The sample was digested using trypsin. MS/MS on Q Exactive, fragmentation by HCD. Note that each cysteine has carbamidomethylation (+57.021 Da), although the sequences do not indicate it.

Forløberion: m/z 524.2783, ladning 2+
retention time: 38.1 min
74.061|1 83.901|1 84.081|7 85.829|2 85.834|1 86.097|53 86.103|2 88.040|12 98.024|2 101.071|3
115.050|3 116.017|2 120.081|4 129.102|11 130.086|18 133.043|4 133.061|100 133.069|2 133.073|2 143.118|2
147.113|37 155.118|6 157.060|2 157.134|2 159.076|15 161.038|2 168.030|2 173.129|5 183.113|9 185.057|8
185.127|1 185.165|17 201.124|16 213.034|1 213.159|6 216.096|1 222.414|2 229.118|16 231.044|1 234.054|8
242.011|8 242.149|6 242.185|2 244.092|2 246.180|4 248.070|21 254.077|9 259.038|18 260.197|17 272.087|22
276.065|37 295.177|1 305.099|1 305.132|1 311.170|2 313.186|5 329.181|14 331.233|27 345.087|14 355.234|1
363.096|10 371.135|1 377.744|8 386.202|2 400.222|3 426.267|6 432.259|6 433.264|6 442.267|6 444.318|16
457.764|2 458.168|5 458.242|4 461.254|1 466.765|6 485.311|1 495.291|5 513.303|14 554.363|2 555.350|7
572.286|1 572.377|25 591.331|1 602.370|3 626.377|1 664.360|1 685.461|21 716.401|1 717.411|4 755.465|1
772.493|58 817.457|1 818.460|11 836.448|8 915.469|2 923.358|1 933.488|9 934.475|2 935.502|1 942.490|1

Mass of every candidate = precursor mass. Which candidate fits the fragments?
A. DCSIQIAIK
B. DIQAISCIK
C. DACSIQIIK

DCSIQIAIK, candidate A.

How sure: 99%
Matched peaks: 147.11 y1, 260.20 y2, 331.23 y3, 444.32 y4, 572.38 y5, 685.46 y6, 772.49 y7, 466.77 y8²⁺, 276.07 b2, 363.10 b3, 129.10 y1-H2O, 130.09 y1-NH3, 242.19 y2-H2O, 555.35 y5-NH3, 755.47 y7-NH3, 377.74 y7-H2O²⁺, 457.76 y8-H2O²⁺, 345.09 b3-H2O, 458.17 b4-H2O, 88.04 a1, 248.07 a2, 157.13 internal IA-CO, 173.13 internal SI-CO, 183.11 internal SI-H2O, 185.13 internal IA, 201.12 internal SI, 242.15 internal IQ, 311.17 internal SIQ-H2O, 313.19 internal QIA, 329.18 internal SIQ, 355.23 internal IQI, 442.27 internal SIQI, 84.08 immonium K-NH3, 86.10 immonium L/I, 101.07 immonium Q, 133.04 immonium C(cam)